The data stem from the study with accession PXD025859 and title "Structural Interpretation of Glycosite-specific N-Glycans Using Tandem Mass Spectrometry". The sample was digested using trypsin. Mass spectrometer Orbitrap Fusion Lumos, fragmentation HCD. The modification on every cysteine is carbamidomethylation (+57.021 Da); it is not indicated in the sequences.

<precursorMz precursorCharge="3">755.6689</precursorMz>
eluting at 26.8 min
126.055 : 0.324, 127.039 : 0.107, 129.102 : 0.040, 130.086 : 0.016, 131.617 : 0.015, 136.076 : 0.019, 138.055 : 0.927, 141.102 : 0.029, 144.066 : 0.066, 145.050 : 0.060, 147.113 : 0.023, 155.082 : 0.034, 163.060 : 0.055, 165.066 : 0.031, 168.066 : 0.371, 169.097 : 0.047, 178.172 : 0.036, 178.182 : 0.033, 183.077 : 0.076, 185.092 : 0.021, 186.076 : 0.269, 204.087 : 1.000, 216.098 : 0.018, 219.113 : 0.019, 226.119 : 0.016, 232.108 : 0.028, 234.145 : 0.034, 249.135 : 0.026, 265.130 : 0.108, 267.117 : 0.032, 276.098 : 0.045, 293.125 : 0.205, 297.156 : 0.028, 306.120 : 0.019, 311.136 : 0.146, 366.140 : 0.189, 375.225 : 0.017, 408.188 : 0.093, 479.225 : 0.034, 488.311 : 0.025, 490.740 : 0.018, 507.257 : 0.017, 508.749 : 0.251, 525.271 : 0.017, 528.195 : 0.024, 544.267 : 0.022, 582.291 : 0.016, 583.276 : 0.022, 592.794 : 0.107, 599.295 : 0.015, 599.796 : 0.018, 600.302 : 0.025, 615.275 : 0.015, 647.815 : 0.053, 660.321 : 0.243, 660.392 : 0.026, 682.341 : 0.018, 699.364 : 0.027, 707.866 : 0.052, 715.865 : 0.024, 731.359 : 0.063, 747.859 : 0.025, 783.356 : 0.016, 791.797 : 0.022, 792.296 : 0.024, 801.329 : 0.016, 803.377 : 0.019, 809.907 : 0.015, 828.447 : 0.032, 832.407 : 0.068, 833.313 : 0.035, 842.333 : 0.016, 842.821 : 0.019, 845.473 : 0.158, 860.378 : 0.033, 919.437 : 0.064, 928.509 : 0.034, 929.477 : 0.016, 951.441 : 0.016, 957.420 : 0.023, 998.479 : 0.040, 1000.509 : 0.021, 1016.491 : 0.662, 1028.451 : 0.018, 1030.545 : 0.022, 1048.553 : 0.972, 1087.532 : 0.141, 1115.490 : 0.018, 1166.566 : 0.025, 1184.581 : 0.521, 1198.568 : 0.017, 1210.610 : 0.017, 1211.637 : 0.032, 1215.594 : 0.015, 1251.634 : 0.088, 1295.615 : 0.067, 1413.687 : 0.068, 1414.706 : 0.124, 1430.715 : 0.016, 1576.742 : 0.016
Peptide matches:
- ANATIEVK plus an N-glycan near 1420 Da; its composition is open | 0.90
Peak labels: y1 at 147.113, y3 at 375.225, y4 at 488.311, y6 at 660.392, b6 at 600.302, b7 at 699.364, y1-H2O at 129.102, y1-NH3 at 130.086, b6-H2O at 582.291, b6-NH3 at 583.276, b7-NH3 at 682.341, oxonium HexNAc fragment at 138.055, oxonium HexNAc fragment at 144.066, oxonium HexNAc-2H2O at 168.066, oxonium HexNAc-H2O at 186.076, oxonium HexNAc at 204.087, oxonium HexHexNAc at 366.140, oxonium Hex2HexNAc at 528.195, Y0 at 845.473, Y1 at 1048.553, Y2 at 1251.634, Y3 at 1413.687